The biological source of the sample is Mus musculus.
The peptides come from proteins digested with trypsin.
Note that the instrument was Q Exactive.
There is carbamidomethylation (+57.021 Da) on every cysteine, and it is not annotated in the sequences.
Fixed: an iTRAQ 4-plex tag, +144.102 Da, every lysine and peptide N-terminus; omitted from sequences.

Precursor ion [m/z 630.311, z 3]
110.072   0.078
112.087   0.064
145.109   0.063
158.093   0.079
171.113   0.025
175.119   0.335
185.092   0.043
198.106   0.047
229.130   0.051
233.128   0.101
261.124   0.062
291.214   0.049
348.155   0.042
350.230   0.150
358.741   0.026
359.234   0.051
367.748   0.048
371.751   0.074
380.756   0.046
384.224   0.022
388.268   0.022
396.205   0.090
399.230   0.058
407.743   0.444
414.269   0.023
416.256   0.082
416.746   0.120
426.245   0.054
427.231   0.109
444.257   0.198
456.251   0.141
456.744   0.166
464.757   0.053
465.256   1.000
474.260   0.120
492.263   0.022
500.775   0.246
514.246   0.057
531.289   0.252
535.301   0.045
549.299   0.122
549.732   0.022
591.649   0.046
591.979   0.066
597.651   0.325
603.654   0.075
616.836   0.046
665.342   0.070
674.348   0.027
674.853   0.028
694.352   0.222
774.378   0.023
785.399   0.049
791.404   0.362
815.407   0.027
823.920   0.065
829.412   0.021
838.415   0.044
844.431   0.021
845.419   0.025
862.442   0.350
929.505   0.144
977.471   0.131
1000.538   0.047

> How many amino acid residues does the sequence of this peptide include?
Residue count: 14.

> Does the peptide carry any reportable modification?
Yes, report phosphorylation on S4.

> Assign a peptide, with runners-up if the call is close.
RKGS(ph)DDAPYSPTAR
Assignment confidence: very high, 99%

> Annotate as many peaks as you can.
112.087 → imm(R-NH3)
145.109 → whole tag
158.093 → y1-NH3+
175.119 → y1+
185.092 → internal-SP
229.130 → y2-NH3+
233.128 → internal-PY-CO
261.124 → internal-PY
348.155 → internal-PYS
350.230 → b4-H3PO4++
396.205 → y7++
407.743 → b5-H3PO4++
426.245 → y4-H2O+
427.231 → y4-NH3+
444.257 → y4+
465.256 → b6-H3PO4++
500.775 → b7-H3PO4++
514.246 → b6++
531.289 → y5+
549.299 → b8-H3PO4++
597.651 → prec-H3PO4+++
674.348 → b10-H3PO4++
674.853 → b10-H3PO4++ iso1
694.352 → y6+
774.378 → y7-NH3+
791.404 → y7+
844.431 → y8-H2O+
845.419 → y8-NH3+
862.442 → y8+
929.505 → b6-H3PO4+
977.471 → y9+
1000.538 → b7-H3PO4+

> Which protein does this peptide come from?
Lysine-specific demethylase PHF2 (Phf2, Q9WTU0), residues 890 to 903.

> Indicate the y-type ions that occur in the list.
y1, y4, y5, y6, y7, y8 and y9.

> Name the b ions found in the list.
b6.

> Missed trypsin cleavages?
The number of missed sites is 2: after R1 and K2.